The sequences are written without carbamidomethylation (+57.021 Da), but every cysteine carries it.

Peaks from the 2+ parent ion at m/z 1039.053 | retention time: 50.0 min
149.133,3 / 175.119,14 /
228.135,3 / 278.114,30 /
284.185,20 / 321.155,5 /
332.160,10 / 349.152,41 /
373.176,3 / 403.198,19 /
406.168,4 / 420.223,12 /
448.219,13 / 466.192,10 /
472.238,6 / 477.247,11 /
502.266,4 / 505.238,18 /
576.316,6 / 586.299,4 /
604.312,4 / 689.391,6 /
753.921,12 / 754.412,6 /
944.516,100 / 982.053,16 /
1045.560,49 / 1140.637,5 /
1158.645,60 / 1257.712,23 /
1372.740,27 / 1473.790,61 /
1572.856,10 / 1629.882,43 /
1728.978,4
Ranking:
1. GGYAVGVTDVLTPASGGTSVLR - confident
Mods: none | Formula: C90H149N25O31 | Calculated mass: 2076.0851 Da | Intensity explained: 82% | Bond coverage: 12 of 21 | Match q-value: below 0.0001 | Residues whose order the peaks leave open: G1-Y3, P13-S15, G16-L21
Assignments: 175.119 y1 +R, 689.391 y7, 944.516 y10 +PAS, 1045.560 y11 +T, 1158.645 y12 +L, 1257.712 y13 +V, 1372.740 y14 +D, 1473.790 y15 +T, 1572.856 y16 +V, 1629.882 y17 +G, 278.114 b3 +GGY, 349.152 b4 +A, 448.219 b5 +V, 505.238 b6 +G, 604.312 b7 +V, 1140.637 y12-H2O, 586.299 b7-H2O, 321.155 a4, 420.223 a5, 477.247 a6, 576.316 a7, 228.135 int. AVG

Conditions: In terms of species, the sample is from Myxococcus xanthus DK 1622. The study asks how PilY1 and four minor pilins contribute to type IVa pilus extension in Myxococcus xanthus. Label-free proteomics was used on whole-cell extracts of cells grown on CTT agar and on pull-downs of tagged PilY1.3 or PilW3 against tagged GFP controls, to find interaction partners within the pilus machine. Sample details: strain: DK1622 derivative. The digestion used trypsin. MS used: Q Exactive.